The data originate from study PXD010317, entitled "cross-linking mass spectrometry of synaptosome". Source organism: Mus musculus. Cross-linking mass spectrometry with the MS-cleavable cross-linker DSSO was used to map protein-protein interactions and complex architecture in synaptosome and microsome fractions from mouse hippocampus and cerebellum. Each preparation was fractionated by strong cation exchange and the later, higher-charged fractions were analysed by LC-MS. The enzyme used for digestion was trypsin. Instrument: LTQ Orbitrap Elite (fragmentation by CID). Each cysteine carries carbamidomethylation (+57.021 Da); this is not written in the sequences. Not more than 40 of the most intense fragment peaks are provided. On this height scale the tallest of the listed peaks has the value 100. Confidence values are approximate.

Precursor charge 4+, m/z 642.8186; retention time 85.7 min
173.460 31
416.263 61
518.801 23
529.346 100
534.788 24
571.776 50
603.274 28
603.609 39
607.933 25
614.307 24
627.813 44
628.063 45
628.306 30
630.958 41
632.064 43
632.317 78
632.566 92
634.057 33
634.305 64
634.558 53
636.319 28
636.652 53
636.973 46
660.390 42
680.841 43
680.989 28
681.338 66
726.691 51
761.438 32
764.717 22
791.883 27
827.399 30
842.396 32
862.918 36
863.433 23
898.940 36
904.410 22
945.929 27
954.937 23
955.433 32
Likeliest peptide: unidentified